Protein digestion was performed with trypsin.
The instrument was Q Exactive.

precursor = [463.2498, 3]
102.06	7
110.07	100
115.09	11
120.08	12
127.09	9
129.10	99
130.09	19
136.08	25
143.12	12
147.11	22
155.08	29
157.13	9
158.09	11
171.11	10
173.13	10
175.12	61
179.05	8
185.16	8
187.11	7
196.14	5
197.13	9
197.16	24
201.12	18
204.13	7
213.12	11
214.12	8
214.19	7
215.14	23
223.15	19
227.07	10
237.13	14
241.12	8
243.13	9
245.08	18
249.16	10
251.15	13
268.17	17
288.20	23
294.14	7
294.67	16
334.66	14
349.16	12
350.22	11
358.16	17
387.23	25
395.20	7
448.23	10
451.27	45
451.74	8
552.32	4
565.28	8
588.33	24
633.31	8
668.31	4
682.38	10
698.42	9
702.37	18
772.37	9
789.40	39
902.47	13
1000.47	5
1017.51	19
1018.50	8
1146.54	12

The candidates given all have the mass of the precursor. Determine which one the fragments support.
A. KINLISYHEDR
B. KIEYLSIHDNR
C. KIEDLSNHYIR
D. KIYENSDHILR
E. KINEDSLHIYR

C, namely KIEDLSNHYIR. b and y ions matched: 2 for A, 3 for B, 11 for C, 3 for D and 5 for E.

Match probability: 99%
Explained peaks:
102.06	imm(E)
110.07	imm(H)
136.08	imm(Y)
158.09	y1-NH3
173.13	int. LS-CO
175.12	y1
201.12	int. LS
214.19	a2
215.14	int. IE-CO
227.07	int. ED-H2O
243.13	int. IE
245.08	int. ED
288.20	y2
294.67	y4++
358.16	int. IED
395.20	y6++
451.27	y3
451.74	y7++
588.33	y4
702.37	y5
772.37	y6-NH3
789.40	y6
902.47	y7
1000.47	y8-NH3
1017.51	y8